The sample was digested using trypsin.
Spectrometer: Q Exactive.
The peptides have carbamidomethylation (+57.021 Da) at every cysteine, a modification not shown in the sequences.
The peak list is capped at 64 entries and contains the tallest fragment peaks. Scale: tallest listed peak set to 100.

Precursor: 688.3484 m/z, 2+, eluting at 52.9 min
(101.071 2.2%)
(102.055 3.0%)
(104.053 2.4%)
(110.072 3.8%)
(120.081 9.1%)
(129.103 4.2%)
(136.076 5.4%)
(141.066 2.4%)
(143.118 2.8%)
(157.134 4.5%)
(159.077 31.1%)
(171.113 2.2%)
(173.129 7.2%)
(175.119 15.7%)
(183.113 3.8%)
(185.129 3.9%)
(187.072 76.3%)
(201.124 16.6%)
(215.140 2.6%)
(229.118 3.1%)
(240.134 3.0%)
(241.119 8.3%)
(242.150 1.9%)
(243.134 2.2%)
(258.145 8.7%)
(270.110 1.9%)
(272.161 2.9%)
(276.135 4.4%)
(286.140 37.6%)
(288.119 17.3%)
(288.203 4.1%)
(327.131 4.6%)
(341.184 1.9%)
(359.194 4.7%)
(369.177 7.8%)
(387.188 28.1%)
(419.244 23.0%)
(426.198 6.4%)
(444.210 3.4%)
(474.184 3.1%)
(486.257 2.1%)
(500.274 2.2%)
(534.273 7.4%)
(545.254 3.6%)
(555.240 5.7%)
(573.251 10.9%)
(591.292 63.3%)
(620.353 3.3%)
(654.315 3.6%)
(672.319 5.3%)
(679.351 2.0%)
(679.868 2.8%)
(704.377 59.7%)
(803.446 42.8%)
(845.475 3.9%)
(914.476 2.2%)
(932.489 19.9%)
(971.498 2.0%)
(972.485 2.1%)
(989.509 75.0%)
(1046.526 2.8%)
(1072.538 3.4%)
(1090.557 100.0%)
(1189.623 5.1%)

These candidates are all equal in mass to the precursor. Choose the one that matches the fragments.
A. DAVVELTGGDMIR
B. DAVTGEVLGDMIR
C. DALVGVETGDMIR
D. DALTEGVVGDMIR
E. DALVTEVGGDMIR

B: DAVTGEVLGDMIR. b and y ions with a match: 9 for A, 17 for B, 7 for C, 7 for D and 8 for E.

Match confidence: 0.99
Assignments: imm(E) at 102.055, imm(M) at 104.053, int. AV-CO at 143.118, a2 at 159.077, int. AV at 171.113, int. VT-CO at 173.129, y1 at 175.119, int. VT-H2O at 183.113, b2 at 187.072, int. VT at 201.124, int. EV at 229.118, a3 at 258.145, int. TGE-H2O at 270.110, int. AVT at 272.161, b3 at 286.140, int. TGE at 288.119, y2 at 288.203, a4 at 359.194, b4-H2O at 369.177, b4 at 387.188, y3 at 419.244, b5-H2O at 426.198, b5 at 444.210, y9-H2O++ at 486.257, y4 at 534.273, a6 at 545.254, b6-H2O at 555.240, b6 at 573.251, y5 at 591.292, b7-H2O at 654.315, b7 at 672.319, y6 at 704.377, y7 at 803.446, y8-H2O at 914.476, y8 at 932.489, y9-H2O at 971.498, y9-NH3 at 972.485, y9 at 989.509, y10-H2O at 1072.538, y10 at 1090.557, y11 at 1189.623